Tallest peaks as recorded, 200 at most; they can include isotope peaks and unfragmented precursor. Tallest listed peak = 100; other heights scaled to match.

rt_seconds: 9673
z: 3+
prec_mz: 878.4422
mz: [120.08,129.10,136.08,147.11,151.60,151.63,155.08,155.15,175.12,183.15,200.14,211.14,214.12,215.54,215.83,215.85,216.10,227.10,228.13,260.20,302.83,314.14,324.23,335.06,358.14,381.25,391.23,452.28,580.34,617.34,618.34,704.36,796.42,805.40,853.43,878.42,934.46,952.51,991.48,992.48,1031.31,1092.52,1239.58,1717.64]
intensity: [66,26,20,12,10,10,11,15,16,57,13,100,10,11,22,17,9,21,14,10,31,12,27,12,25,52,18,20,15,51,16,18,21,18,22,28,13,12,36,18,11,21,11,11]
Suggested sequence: (+26)-IALGAQDTGVNLSGAFTGETSPEMLK, probability 0.90
Error: -0.3 ppm
Explained intensity: 77%
Protein match: Triosephosphate isomerase (tpiA, B4F161)
Residues: 59-84
Marked peaks:
120.08	immonium F
129.10	y1-H2O
147.11	y1
183.15	a2
200.14	int(NL-CO)
211.14	b2
214.12	int(VN)
216.10	int(SGA)
227.10	int(PE)
228.13	int(NL)
260.20	y2
314.14	int(SPE)
324.23	b3
358.14	int(PEM)
381.25	b4
391.23	y3
452.28	b5
580.34	b6
617.34	y5
618.34	y5 isotope
704.36	y6
796.42	b8
805.40	y7
853.43	b9
934.46	y8
952.51	b10
991.48	y9
992.48	y9 isotope
1092.52	y10
1239.58	y11

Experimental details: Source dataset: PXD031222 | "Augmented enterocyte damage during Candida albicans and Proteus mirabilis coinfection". Species listed for the study: Candida albicans and Proteus mirabilis HI4320. Sample conditions: strain: HI4320; medium: KBM cell culture medium; treatment: none (unconditioned medium); time: 5 h. The digesting enzyme was trypsin. The measurements were made on Q Exactive HF.